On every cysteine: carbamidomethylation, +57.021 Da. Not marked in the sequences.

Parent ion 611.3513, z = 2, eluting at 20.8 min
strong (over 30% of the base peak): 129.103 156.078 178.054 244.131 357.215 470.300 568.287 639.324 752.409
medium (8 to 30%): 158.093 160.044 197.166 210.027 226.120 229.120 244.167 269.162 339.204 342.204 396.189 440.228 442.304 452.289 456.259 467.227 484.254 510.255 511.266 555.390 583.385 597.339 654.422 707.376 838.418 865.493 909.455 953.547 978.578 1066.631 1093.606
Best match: KDLLIAGAGNIH (confidence 99%)
Mods: none
Chemical formula: C54H92N16O16
Precursor error: +0.3 ppm
Intensity explained: 70%
Bonds covered: 10 of 11
Species: Kuenenia stuttgartiensis
Observed mass: 1220.688 Da
Order taken from the database: G9-N10
Labelled peaks:
y1: 156.08
b2-H2O: 226.12
DL internal: 229.12
b2: 244.13
y2: 269.16
b3-H2O: 339.20
DLL internal: 342.20
b3: 357.22
y4: 440.23
a4: 442.30
b4-H2O: 452.29
b4: 470.30
y5: 511.27
a5: 555.39
y6: 568.29
b5: 583.39
y7: 639.32
b6: 654.42
y8: 752.41
y9: 865.49
b10: 953.55
y10: 978.58
b11: 1066.63
y11: 1093.61

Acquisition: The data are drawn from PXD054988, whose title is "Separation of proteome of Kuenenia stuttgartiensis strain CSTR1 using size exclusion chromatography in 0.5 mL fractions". The sample derives from Candidatus Kuenenia stuttgartensis. Enzymatic digestion was performed using trypsin. Instrument and fragmentation method: Orbitrap Fusion, HCD.